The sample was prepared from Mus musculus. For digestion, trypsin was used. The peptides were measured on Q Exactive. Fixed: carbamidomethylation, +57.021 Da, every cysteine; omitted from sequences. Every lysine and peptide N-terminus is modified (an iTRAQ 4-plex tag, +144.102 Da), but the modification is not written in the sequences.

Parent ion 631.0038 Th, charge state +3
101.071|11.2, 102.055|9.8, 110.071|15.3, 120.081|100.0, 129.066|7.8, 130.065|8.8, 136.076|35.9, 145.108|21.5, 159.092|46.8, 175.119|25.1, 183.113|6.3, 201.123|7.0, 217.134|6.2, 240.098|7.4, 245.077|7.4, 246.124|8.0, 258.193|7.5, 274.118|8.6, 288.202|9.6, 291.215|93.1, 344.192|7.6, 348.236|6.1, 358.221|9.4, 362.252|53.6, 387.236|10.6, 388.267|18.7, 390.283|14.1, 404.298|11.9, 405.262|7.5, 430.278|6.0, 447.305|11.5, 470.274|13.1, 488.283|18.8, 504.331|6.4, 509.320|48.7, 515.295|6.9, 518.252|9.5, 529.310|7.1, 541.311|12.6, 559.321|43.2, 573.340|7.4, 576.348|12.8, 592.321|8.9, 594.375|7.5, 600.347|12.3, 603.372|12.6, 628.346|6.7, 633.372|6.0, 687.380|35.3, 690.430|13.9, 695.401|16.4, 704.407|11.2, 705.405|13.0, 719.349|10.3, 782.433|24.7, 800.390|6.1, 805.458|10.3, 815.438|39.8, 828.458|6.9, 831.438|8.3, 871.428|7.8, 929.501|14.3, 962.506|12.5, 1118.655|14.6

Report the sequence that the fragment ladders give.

For the precursor at m/z 631.0038 in charge state 3+, the neutral mass is 1889.990 Da.

The y series goes from the C-terminus, and its starting value is water plus a proton (19.018):
y1 291.215: +272.197 = K(+144.10)
y2 362.252: +71.037 = A
y3 509.320: +147.068 = F
y4 695.401: +186.081 = W
y5 782.433: +87.032 = S
y6 929.501: +147.068 = F
End of the y ladder to MH+: 961.50 = a gap that this step does not resolve

b series, read from the N-terminus, starting from a proton (1.007):
b1 258.193: +257.186 = L/I with the terminal +144.10
b2 387.236: +129.043 = E
b3 488.283: +101.047 = T
b4 559.321: +71.038 = A
b5 687.380: +128.059 = Q
b6 815.438: +128.058 = Q
b7 962.506: +147.068 = F

The sequence assigned to this spectrum is IETAQQFFSWFAK, and its computed mass is 1889.992 Da. The masses do not tell L from I, so that choice is not read from the ladders.

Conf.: very high
Ion assignments:
m/z 101.07: immonium Q
m/z 102.06: immonium E
m/z 120.08: immonium F
m/z 145.11: tag ion
m/z 159.09: immonium W
m/z 246.12: int. SW-CO
m/z 258.19: b_1+
m/z 274.12: int. SW
m/z 291.22: y_1+
m/z 362.25: y_2+
m/z 387.24: b_2+
m/z 470.27: b_3-H2O+
m/z 488.28: b_3+
m/z 509.32: y_3+
m/z 541.31: b_4-H2O+
m/z 559.32: b_4+
m/z 687.38: b_5+
m/z 695.40: y_4+
m/z 782.43: y_5+
m/z 815.44: b_6+
m/z 929.50: y_6+
m/z 962.51: b_7+